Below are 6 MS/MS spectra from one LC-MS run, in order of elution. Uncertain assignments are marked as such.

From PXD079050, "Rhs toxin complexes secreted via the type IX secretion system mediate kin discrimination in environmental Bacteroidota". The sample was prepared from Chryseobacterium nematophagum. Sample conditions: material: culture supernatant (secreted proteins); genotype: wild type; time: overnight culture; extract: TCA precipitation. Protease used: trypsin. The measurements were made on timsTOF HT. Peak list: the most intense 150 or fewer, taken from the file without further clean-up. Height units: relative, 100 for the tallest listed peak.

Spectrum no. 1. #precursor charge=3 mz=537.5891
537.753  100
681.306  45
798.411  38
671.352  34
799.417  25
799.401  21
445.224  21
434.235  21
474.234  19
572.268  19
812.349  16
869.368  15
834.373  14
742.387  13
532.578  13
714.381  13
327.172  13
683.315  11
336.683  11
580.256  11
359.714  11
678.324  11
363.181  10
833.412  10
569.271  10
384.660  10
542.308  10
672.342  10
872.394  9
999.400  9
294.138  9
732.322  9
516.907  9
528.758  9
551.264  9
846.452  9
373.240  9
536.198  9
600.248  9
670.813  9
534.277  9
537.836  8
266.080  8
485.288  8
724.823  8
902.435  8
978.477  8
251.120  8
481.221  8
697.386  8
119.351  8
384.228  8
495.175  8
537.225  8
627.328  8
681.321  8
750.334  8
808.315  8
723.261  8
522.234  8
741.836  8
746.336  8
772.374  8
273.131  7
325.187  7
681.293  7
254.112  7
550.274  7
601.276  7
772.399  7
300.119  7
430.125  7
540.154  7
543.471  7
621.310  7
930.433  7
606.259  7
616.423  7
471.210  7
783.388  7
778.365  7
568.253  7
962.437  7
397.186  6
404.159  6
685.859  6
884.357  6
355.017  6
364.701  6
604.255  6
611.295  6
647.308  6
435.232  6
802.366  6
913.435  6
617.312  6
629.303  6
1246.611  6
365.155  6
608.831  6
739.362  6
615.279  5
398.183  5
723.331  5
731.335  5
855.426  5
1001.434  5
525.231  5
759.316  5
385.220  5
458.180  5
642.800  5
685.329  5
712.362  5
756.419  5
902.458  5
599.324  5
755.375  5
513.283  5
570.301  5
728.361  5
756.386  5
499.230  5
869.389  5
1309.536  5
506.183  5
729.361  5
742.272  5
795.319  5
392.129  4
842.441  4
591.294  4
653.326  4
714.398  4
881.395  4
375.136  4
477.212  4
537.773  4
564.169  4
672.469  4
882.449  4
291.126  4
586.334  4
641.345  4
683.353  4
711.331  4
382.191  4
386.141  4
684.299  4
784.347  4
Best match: LRNQ(+0.98)TGAGMMDC(+57.02)KK
Conf.: 50%
Lower-ranked matches: LRN(+0.98)QTGAGMMDC(+57.02)KK (confidence 40%)
From protein: Elongation factor Ts (tsf, A0A3M7L7Q4)
Residues: 12-25
Observed mass: 1609.745 Da
Identified fragments, taking the likeliest candidate:
- y3, 435.232
- y4, 550.274
- y5, 681.306
- y6, 812.349
- y7, 869.368
- b3, 384.228
- b4, 513.283
- b6, 671.352
- b7, 742.387
- b8, 799.401
- b9, 930.433
- y6-NH3, 795.319
- b6-H2O, 653.326
- b6-H2O^2, 327.172
- b7-NH3^2, 363.181
- b9-NH3, 913.435
- b10-H2O^2, 522.234
- b11-NH3^2, 580.256
- DC(+57.02)K internal, 404.159

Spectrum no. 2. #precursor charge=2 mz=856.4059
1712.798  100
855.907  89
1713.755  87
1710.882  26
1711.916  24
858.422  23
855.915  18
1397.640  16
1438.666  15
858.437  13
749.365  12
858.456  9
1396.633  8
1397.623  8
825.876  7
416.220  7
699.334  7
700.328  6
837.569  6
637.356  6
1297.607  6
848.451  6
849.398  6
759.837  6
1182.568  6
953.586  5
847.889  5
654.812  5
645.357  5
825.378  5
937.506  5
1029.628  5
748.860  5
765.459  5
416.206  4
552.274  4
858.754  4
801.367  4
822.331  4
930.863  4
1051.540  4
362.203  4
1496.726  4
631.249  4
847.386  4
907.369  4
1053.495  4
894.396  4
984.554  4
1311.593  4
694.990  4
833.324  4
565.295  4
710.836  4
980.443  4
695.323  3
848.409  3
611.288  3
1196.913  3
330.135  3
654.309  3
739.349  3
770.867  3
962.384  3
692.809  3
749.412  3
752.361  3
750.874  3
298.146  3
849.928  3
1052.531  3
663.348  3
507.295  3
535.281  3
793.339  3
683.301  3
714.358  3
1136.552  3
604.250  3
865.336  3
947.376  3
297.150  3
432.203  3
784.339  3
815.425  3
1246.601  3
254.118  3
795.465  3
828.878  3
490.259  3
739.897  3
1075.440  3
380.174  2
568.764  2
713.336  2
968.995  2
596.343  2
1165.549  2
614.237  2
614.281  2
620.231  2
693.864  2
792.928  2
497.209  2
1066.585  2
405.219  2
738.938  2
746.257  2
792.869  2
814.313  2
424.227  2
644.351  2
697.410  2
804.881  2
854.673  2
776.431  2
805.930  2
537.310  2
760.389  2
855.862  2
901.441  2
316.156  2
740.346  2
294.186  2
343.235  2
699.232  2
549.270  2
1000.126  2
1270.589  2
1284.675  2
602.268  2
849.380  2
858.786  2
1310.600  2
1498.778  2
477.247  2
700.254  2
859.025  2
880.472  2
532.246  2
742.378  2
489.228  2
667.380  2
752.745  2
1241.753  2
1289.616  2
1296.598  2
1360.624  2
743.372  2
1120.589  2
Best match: NTVTDEDGN(+0.98)KTIEFK
Conf.: 35%
Observed mass: 1710.797 Da
Identified fragments:
- y2, 294.186
- y5, 637.356
- y6, 765.459
- y7, 880.472
- y8, 937.506
- y11, 1296.598
- y12, 1397.640
- y12^2, 699.334
- y13, 1496.726
- y13^2, 748.860
- b4, 416.220
- b9, 947.376
- b10, 1075.440
- b12, 1289.616
- y3-H2O, 405.219
- b3-H2O, 297.150
- b3-NH3, 298.146
- b8-H2O, 814.313
- p-H2O^2, 847.386
- p-NH3^2, 847.889

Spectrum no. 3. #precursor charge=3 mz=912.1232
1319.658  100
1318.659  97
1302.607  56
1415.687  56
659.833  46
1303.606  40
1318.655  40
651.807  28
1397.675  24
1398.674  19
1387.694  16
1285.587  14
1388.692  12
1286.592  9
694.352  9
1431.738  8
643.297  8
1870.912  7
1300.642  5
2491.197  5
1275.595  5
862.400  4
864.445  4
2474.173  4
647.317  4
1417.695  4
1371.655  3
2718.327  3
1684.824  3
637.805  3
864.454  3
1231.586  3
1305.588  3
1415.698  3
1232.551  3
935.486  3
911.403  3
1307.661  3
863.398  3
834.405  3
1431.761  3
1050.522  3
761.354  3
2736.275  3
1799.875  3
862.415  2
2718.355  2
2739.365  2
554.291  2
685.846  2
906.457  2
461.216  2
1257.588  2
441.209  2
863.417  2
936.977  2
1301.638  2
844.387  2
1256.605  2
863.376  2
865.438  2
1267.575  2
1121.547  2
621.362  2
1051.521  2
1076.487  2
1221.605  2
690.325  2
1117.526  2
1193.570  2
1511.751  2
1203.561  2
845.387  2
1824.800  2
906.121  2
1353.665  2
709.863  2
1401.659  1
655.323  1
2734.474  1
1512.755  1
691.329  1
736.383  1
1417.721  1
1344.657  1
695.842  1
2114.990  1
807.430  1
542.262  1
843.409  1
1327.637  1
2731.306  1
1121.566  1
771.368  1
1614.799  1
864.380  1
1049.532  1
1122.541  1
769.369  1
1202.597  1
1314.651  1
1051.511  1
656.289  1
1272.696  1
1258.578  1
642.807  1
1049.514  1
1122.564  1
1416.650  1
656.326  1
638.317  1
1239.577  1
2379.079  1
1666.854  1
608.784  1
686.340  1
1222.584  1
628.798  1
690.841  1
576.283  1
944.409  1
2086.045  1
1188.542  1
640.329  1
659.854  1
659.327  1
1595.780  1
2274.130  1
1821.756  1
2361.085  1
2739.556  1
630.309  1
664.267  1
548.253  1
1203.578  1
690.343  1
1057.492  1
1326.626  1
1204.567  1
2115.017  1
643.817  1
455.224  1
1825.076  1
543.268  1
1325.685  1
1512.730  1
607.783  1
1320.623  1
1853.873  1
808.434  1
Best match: AKTC(+57.02)SVNTPTGNAIPTANAGADYTIPK isolated at M+1
Conf.: 90%
Observed mass: 2733.348 Da (M+1 peak)
Identified fragments:
- y5, 621.362
- y6, 736.383
- y7, 807.430
- y8, 864.445
- y9, 935.486
- y10, 1049.532
- y12, 1221.605
- y13, 1318.659
- y13^2, 659.833
- y14, 1431.738
- b4, 461.216
- b5, 548.253
- b6, 647.317
- b7, 761.354
- b8, 862.415
- b11, 1117.526
- b12, 1231.586
- b13, 1302.607
- b13^2, 651.807
- b14, 1415.698
- b15, 1512.730
- b17, 1684.824
- y12-H2O, 1203.578
- y13-H2O, 1300.642
- b8-H2O, 844.387
- b12-NH3^2, 607.783
- b13-NH3, 1285.587
- b13-H2O^2, 642.807
- b13-NH3^2, 643.297
- b14-H2O, 1397.675
- b16-H2O, 1595.780
- b17-NH3^2, 834.405
- a14, 1387.694
- p-NH3^3, 906.121
- PTGNA internal, 441.209
- PTANA internal, 455.224
- PTGNAI internal, 554.291
- y7 M+1, 808.434
- b8-H2O M+1, 845.387
- b8 M+1, 863.417
- p-NH3^3 M+1, 906.457
- b13-NH3 M+1, 1286.592
- y13-H2O M+1, 1301.638
- b13 M+1, 1303.606
- y13 M+1, 1319.658
- a14 M+1, 1388.692
- b14-H2O M+1, 1398.674

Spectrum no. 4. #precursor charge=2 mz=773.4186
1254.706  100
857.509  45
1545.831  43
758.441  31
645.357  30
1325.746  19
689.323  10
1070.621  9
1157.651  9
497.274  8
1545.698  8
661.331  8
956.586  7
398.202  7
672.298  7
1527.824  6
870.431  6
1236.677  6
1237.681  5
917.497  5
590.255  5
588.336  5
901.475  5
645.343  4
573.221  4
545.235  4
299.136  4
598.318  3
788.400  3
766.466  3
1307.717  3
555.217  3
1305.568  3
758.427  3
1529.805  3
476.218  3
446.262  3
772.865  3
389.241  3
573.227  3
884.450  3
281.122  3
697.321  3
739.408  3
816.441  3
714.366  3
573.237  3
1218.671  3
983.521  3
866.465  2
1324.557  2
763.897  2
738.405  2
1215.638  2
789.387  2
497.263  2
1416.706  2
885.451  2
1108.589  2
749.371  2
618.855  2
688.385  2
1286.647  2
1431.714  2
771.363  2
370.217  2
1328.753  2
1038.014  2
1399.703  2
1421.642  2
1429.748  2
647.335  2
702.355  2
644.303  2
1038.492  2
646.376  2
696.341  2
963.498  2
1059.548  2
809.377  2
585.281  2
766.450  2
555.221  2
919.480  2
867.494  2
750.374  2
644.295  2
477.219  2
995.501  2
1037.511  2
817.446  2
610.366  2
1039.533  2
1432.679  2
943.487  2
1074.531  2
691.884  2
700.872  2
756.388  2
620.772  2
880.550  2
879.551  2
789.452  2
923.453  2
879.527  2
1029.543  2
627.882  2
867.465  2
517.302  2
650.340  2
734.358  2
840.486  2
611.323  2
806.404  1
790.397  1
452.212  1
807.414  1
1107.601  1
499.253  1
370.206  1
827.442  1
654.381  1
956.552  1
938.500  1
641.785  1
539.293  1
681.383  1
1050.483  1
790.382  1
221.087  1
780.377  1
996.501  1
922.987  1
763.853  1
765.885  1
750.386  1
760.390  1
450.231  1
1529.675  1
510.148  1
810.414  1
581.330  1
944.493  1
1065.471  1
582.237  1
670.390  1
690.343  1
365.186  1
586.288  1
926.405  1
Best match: IGIC(+57.02)SASVLGAQEIK
Conf.: 75%
Observed mass: 1544.823 Da
Identified fragments:
- y3, 389.241
- y4, 517.302
- y5, 588.336
- y6, 645.357
- y7, 758.441
- y8, 857.509
- b7, 689.323
- b8, 788.400
- b9, 901.475
- b11, 1029.543
- b13, 1286.647
- b14, 1399.703
- y8-NH3, 840.486
- a7, 661.331
- p, 1545.831
- LGAQ internal, 370.206

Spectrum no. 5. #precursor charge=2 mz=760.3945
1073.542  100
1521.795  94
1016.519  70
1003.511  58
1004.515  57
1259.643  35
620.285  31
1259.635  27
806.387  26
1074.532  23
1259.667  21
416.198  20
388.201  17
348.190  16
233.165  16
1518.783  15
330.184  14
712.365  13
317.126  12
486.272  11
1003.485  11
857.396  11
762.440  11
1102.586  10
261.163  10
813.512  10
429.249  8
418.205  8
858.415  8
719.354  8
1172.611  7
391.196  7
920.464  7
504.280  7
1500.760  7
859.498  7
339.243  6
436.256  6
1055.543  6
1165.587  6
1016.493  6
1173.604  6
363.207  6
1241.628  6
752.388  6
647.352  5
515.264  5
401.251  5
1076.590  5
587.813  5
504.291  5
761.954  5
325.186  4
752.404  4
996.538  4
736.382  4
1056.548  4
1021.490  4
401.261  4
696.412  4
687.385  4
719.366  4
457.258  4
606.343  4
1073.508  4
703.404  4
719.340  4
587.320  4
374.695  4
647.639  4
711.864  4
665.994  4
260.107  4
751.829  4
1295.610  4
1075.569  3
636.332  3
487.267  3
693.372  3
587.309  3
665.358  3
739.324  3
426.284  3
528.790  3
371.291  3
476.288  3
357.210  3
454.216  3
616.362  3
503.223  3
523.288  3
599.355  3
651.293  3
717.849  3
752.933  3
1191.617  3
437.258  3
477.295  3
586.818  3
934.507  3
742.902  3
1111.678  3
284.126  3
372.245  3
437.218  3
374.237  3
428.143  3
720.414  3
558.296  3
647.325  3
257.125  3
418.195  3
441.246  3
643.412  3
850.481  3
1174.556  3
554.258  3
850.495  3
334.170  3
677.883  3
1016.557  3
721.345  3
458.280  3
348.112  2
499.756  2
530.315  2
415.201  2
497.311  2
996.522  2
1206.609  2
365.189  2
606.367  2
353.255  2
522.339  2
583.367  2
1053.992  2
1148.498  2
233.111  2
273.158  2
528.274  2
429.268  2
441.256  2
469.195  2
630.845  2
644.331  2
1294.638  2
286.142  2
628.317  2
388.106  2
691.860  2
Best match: FISVGPLSVMAQ(+0.98)GGR
Conf.: 85%
From protein: T9SS C-terminal target domain-containing protein (D1632_13480, A0A3M7L7M7)
Residues: 673-687
Observed mass: 1518.774 Da
Identified fragments:
- y4, 418.205
- y6, 620.285
- y7, 719.354
- y8, 806.387
- y10, 1016.519
- y11, 1073.542
- y12, 1172.611
- y12^2, 586.818
- y13, 1259.643
- b2, 261.163
- b3, 348.190
- b5, 504.280
- b11, 1102.586
- y10-H2O^2, 499.756
- y11-H2O, 1055.543
- y11-H2O^2, 528.274
- y13-H2O, 1241.628
- b3-H2O, 330.184
- b4-H2O, 429.249
- b5-H2O, 486.272
- b7-H2O, 696.412
- a2, 233.165
- a5, 476.288
- y12^2 M+1, 587.320
- y11-H2O M+1, 1056.548

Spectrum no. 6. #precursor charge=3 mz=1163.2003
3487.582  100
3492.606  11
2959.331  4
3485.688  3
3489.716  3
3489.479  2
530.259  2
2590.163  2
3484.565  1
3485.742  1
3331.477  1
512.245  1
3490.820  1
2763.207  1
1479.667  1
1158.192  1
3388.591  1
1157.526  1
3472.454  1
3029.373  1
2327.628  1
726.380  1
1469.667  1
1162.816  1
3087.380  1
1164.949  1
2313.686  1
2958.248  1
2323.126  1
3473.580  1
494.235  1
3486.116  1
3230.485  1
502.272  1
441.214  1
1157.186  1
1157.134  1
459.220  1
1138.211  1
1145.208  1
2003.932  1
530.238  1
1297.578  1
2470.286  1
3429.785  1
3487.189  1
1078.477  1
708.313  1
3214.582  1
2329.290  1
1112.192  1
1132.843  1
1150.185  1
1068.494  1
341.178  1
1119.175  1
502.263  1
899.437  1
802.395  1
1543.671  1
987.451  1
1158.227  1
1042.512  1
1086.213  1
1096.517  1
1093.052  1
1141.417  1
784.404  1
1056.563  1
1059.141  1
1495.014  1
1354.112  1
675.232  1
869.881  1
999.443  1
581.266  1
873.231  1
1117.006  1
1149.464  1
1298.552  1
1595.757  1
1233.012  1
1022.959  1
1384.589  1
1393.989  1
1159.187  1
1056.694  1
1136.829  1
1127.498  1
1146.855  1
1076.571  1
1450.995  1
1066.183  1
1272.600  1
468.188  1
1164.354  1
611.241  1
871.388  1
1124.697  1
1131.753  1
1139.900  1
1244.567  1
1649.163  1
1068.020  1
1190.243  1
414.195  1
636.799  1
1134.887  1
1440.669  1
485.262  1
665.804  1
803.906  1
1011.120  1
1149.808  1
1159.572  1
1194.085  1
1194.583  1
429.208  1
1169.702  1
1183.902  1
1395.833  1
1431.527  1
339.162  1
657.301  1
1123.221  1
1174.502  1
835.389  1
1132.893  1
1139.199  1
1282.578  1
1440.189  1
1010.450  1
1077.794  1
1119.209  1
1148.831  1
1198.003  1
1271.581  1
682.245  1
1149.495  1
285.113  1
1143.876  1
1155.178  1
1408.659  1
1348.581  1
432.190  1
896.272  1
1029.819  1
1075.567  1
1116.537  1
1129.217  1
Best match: GVTGSGAPVGDPFDIDYVAHEMGHQ(+0.98)FGANHTFR
Conf.: 25%
Lower-ranked matches: GVTGSGAPVGDPFDIDYVAHEMGHQFGAN(+0.98)HTFR (confidence 20%); GVTGSGAPVGDPFDIDYVAHEMGHQFGANHTFR isolated at M+1 (confidence 5%)
Observed mass: 3486.579 Da
Identified fragments, taking the likeliest candidate:
- y7, 802.395
- y11, 1272.600
- y11^2, 636.799
- y22, 2590.163
- y26^2, 1479.667
- y27, 3029.373
- y28^2, 1543.671
- y30, 3230.485
- y31, 3331.477
- b6, 459.220
- b7, 530.259
- b9, 726.380
- y5-NH3, 657.301
- b6-H2O, 441.214
- b7-H2O, 512.245
- a7, 502.263
- p-H2O^3, 1157.186
- p, 3487.582
- p-H2O^3 M+1, 1157.526